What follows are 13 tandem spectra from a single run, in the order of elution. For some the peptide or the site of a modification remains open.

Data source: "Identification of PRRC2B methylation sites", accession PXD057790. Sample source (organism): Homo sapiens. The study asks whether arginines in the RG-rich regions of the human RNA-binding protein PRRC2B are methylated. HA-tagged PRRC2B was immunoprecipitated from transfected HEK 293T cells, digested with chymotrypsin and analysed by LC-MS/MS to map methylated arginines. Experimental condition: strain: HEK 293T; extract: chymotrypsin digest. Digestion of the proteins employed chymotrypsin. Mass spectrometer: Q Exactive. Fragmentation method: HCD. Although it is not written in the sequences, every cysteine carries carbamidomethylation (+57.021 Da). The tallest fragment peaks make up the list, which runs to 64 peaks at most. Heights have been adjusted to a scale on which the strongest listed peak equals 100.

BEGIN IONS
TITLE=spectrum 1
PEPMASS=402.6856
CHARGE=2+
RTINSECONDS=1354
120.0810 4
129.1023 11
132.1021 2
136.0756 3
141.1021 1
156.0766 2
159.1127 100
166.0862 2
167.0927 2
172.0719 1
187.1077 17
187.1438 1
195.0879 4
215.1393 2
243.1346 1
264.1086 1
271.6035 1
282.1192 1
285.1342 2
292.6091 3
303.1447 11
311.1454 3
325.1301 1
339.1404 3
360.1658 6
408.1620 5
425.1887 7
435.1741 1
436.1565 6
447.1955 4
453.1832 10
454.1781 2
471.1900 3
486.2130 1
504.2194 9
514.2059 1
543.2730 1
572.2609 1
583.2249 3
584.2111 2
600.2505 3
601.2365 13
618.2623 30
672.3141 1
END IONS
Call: SVNGSGHF - 0.99
What each peak is: {"159.11": "a2", "618.26": "y6", "187.11": "b2", "601.24": "y6-NH3", "303.14": "y2", "504.22": "y5", "360.17": "y3", "195.09": "GH internal", "447.20": "y4", "120.08": "F immonium", "600.25": "y6-H2O", "339.14": "GSGH internal", "166.09": "y1", "167.09": "GH-CO internal", "285.13": "y2-H2O", "282.12": "SGH internal", "264.11": "SGH-H2O internal", "486.21": "y5-H2O", "172.07": "NG internal"}

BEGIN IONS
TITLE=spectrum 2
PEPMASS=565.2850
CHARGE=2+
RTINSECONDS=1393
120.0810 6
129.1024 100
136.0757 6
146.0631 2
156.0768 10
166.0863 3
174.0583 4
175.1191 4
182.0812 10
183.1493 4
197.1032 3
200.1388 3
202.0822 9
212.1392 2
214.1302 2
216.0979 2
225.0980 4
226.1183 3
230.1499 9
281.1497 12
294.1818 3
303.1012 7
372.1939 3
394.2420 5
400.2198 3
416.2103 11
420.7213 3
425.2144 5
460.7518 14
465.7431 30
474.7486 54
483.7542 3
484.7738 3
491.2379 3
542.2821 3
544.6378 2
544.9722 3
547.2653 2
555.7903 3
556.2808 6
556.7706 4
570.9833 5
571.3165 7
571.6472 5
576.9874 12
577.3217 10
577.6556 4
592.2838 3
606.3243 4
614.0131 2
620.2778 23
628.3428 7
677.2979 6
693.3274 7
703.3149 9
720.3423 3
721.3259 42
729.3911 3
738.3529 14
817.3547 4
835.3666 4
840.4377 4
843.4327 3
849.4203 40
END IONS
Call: GRYGGETKVY - 0.95
What each peak is: {"474.75": "b9++", "721.33": "b7", "849.42": "b8", "465.74": "b9-H2O++", "620.28": "b6", "281.15": "y2", "182.08": "y1", "230.15": "TK internal", "703.31": "b7-H2O", "693.33": "a7", "556.28": "prec-H2O++", "136.08": "Y immonium", "425.21": "b8++", "556.77": "prec-NH3++", "491.24": "b5", "197.10": "b2-NH3", "592.28": "a6", "212.14": "TK-H2O internal", "214.13": "b2"}

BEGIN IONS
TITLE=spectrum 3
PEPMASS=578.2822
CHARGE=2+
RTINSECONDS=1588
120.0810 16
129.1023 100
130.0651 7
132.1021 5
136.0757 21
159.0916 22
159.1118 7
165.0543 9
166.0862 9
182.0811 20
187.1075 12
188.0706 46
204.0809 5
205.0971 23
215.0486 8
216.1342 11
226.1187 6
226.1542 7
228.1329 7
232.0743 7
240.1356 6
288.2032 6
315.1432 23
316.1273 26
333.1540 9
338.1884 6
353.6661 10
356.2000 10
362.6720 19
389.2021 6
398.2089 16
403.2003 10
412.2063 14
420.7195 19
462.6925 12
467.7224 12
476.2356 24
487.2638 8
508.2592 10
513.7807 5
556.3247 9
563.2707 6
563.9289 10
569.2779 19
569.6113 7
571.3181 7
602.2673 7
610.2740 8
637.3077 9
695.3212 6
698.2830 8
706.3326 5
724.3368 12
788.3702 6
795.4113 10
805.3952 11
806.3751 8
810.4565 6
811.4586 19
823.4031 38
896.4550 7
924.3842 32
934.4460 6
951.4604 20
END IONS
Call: KQNHESVQW - 0.90
What each peak is: {"823.40": "b7", "316.13": "y2-NH3", "476.24": "b8++", "205.10": "y1", "315.14": "y2-H2O", "159.09": "W immonium", "951.46": "b8", "569.28": "prec-H2O++", "362.67": "b6++", "412.21": "b7++", "467.72": "b8-NH3++", "724.34": "b6", "805.40": "b7-H2O", "403.20": "b7-H2O++", "508.26": "b4", "353.67": "b6-H2O++", "795.41": "a7", "333.15": "y2", "637.31": "b5", "806.38": "b7-NH3", "934.45": "b8-NH3", "240.14": "b2-NH3", "706.33": "b6-H2O"}

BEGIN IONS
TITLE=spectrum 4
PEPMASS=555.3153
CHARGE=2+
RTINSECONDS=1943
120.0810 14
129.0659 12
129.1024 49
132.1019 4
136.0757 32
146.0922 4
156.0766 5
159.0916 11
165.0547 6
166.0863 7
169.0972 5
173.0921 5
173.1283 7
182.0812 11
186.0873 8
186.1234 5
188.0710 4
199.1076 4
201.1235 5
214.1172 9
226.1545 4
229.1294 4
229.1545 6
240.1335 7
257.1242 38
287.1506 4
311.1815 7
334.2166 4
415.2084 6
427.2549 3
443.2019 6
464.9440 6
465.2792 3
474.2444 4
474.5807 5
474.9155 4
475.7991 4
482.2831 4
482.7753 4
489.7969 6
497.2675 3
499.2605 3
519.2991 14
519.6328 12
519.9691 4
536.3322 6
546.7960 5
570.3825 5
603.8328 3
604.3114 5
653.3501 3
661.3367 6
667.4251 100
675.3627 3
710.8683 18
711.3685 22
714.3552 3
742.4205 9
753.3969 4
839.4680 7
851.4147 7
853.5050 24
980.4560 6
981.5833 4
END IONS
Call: AGQWPGRPKL - 0.90
What each peak is: {"667.43": "y6", "257.12": "b3", "853.51": "y7", "129.07": "b2", "159.09": "W immonium", "311.18": "PGR internal", "536.33": "PGRPK internal", "443.20": "b4", "415.21": "a4", "546.80": "prec-NH3++", "334.22": "y6++", "132.10": "y1", "229.13": "a3", "482.78": "y8-NH3++", "427.25": "y7++"}

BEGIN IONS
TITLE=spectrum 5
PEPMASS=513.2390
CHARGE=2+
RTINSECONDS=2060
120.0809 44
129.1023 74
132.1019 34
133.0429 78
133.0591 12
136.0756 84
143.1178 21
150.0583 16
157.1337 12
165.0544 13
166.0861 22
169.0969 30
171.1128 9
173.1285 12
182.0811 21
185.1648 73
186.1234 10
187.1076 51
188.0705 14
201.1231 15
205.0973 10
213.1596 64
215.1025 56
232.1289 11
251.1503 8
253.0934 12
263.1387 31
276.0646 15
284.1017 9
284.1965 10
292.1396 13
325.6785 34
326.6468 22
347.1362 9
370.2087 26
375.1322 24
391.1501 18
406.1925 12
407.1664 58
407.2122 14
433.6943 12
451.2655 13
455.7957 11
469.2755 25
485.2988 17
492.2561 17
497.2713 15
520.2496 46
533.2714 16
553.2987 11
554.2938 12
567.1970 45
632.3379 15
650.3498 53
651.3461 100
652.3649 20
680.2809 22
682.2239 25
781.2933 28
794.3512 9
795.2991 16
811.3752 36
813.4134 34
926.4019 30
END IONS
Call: VDCPGHDIL - 0.99
What each peak is: {"651.35": "y6", "133.04": "C(cam) immonium", "407.17": "PGHD internal", "215.10": "b2", "187.11": "a2", "520.25": "PGHDI internal", "811.38": "y7", "132.10": "y1", "926.40": "y8", "781.29": "b7", "375.13": "b3", "391.15": "b7++", "497.27": "y4", "292.14": "PGH internal", "554.29": "y5", "406.19": "y7++", "347.14": "a3"}

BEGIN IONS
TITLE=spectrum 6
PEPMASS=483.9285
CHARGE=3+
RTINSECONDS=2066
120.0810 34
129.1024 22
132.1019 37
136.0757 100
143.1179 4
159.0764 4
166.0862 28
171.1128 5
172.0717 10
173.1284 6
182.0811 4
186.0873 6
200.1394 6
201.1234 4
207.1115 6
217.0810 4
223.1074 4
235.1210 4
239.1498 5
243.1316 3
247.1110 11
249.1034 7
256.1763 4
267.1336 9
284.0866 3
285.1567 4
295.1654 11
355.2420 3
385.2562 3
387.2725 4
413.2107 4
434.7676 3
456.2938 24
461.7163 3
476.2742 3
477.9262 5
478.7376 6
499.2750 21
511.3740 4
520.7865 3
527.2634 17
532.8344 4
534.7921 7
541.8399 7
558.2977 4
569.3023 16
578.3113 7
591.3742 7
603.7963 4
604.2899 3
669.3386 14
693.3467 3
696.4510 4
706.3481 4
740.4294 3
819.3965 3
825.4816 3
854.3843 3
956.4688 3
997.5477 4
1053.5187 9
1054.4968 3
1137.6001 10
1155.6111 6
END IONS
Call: RKILGQEGDASYL - 0.99
What each peak is: {"136.08": "Y immonium", "132.10": "y1", "499.28": "b9++", "569.30": "b11-H2O++", "295.17": "y2", "1137.60": "b11-H2O", "578.31": "b11++", "534.79": "b10++", "1155.61": "b11", "186.09": "GQ internal", "171.11": "LG internal", "477.93": "prec-H2O+++", "511.37": "b4", "997.55": "b9", "696.45": "b6", "143.12": "LG-CO internal", "159.08": "AS internal"}

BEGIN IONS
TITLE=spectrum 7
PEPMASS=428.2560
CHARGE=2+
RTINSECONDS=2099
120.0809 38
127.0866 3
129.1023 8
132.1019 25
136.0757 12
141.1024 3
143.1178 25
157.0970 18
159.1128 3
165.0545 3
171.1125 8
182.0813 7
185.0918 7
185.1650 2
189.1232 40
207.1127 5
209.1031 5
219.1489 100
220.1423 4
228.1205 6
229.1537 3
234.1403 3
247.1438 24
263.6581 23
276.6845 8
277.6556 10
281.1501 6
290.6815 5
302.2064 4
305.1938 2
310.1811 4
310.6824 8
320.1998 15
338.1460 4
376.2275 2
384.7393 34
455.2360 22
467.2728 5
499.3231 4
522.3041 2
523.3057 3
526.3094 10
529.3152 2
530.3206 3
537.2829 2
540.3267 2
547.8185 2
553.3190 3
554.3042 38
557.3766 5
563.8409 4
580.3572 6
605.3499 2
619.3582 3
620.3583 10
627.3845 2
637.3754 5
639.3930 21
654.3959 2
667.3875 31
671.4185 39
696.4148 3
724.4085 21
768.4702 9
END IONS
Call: SPNRVIGL - 0.98
What each peak is: {"189.12": "y2", "671.42": "y6", "554.30": "b5", "384.74": "y7++", "667.39": "b6", "132.10": "y1", "455.24": "b4", "724.41": "b7", "639.39": "a6", "157.10": "a2", "526.31": "a5", "277.66": "b5++", "768.47": "y7", "171.11": "y2-H2O", "185.09": "b2", "228.12": "b4++", "580.36": "PNRVI internal", "557.38": "y5", "467.27": "PNRV internal", "637.38": "PNRVIG internal", "302.21": "y3", "696.41": "a7", "537.28": "b5-NH3", "654.40": "y6-NH3", "376.23": "y7-NH3++"}

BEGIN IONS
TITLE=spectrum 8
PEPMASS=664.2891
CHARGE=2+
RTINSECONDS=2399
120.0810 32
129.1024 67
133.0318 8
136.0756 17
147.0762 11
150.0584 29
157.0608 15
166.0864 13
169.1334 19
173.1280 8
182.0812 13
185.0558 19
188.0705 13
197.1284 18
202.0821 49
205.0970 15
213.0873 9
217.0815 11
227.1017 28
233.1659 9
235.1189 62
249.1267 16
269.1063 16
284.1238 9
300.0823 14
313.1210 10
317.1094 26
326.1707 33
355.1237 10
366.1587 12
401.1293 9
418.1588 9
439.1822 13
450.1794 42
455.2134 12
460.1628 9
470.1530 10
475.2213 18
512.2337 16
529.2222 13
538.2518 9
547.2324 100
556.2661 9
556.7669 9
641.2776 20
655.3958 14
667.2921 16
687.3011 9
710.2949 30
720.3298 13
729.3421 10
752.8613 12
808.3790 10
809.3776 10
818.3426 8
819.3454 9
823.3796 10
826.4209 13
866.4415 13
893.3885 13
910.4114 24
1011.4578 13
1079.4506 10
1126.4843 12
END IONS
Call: SNDTSLYPHMY - 0.90
What each peak is: {"547.23": "y4", "202.08": "b2", "450.18": "y3", "710.29": "y5", "317.11": "b3", "910.41": "y7", "185.06": "b2-NH3", "136.08": "Y immonium", "300.08": "b3-NH3", "182.08": "y1", "1011.46": "y8", "529.22": "y4-H2O", "1126.48": "y9", "366.16": "PHM internal", "313.12": "y2", "823.38": "y6", "418.16": "b4", "401.13": "b4-NH3"}

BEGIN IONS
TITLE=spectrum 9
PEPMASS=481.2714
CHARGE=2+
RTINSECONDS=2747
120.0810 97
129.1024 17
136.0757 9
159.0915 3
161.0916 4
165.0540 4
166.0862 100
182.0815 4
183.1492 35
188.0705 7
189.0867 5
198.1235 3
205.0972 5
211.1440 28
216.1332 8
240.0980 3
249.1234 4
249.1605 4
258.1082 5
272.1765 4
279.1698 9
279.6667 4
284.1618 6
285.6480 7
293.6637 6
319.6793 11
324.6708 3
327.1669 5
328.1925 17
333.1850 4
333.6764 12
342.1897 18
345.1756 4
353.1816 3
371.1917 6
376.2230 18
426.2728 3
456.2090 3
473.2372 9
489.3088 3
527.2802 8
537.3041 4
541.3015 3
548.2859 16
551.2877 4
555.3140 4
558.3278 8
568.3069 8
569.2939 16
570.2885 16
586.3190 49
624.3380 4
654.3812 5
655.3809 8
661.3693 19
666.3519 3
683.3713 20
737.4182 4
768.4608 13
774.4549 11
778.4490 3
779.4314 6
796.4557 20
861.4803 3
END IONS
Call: SKEQLPIF - 0.95
What each peak is: {"166.09": "y1", "120.08": "F immonium", "586.32": "b5", "183.15": "LP-CO internal", "211.14": "LP internal", "796.46": "b7", "683.37": "b6", "342.19": "b6++", "376.22": "y3", "569.29": "b5-NH3", "768.46": "a7", "333.68": "b6-NH3++", "279.17": "y2", "473.24": "b4", "655.38": "a6", "568.31": "b5-H2O", "216.13": "b2", "558.33": "a5", "371.19": "EQL internal", "779.43": "b7-NH3", "293.66": "b5++", "258.11": "EQ internal", "327.17": "b3-H2O", "345.18": "b3", "333.19": "b6-H2O++", "666.35": "b6-NH3", "456.21": "b4-NH3", "489.31": "y4", "353.18": "EQL-H2O internal", "198.12": "b2-H2O", "778.45": "b7-H2O", "240.10": "EQ-H2O internal"}

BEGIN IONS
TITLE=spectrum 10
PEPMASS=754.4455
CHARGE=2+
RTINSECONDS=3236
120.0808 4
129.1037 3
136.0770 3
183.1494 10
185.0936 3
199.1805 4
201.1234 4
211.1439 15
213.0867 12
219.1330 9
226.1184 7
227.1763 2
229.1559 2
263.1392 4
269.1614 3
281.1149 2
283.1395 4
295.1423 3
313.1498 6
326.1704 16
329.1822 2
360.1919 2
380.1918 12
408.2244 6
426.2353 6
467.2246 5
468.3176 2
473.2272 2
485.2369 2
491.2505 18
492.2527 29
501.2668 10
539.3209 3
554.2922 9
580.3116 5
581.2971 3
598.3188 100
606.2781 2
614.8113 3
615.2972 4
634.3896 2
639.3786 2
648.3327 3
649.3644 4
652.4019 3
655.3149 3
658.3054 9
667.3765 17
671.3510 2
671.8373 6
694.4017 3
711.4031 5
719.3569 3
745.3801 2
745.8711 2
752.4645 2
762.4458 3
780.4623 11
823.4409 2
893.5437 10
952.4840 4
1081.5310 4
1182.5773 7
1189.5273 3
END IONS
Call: unidentified

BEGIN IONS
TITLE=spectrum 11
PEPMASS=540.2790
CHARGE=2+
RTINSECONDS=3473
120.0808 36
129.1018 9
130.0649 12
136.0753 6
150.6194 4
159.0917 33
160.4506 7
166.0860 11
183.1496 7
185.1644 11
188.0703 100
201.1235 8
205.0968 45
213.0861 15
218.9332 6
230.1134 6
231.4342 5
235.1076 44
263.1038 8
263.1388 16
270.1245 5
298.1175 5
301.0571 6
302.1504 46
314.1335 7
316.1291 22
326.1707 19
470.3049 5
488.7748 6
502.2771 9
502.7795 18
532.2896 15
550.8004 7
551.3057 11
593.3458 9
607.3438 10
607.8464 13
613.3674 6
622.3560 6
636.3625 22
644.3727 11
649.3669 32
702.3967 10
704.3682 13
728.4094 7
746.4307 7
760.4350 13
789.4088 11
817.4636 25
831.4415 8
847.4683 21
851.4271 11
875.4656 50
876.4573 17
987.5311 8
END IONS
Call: DFLRLTEW - 0.95
What each peak is: {"875.47": "b7", "205.10": "y1", "235.11": "a2", "120.08": "F immonium", "159.09": "W immonium", "817.46": "y6", "316.13": "y2-H2O", "847.47": "a7", "532.29": "b4", "704.37": "y5", "263.10": "b2", "746.43": "b6", "728.41": "b6-H2O"}

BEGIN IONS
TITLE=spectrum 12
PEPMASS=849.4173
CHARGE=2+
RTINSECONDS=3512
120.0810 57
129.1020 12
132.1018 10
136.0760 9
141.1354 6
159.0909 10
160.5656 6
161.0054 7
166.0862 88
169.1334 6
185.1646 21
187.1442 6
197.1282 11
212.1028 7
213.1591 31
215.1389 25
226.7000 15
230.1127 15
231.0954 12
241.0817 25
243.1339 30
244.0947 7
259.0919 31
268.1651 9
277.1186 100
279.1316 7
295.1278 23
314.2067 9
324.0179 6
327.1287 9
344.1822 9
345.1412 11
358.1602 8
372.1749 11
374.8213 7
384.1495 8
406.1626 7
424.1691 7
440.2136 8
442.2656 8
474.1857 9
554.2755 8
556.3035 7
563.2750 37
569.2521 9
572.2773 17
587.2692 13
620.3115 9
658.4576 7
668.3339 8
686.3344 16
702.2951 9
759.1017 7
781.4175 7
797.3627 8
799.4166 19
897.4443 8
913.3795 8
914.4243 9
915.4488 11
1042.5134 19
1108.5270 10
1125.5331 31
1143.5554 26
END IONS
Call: no confident match

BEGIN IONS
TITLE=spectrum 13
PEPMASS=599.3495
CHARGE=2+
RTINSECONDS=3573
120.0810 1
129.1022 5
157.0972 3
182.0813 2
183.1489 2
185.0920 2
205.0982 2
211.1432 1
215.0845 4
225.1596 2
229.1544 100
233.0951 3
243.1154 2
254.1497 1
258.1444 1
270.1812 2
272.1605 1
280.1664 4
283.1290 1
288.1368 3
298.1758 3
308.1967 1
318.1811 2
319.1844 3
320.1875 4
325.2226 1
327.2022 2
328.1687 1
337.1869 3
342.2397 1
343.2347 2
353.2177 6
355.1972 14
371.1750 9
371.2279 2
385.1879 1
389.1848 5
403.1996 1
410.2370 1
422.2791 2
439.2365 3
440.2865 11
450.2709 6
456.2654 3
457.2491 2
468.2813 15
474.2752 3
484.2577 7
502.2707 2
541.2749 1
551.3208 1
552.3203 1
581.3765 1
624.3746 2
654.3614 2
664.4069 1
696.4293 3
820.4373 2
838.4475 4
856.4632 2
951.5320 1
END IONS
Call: GVMTLPSIGIPL - 0.98
What each peak is: {"229.15": "y2", "468.28": "PSIGI internal", "355.20": "PSIG internal", "371.18": "b4-H2O", "484.26": "b5-H2O", "389.18": "b4", "129.10": "a2", "280.17": "LPS-H2O internal", "838.45": "b9-H2O", "215.08": "MT-H2O internal", "696.43": "y7", "157.10": "b2", "233.10": "MT internal", "474.28": "a5", "288.14": "b3", "298.18": "LPS internal", "371.23": "SIGI internal", "185.09": "PS internal", "502.27": "b5", "856.46": "b9", "951.53": "b10-H2O", "211.14": "y2-H2O", "258.14": "SIG internal", "342.24": "y3"}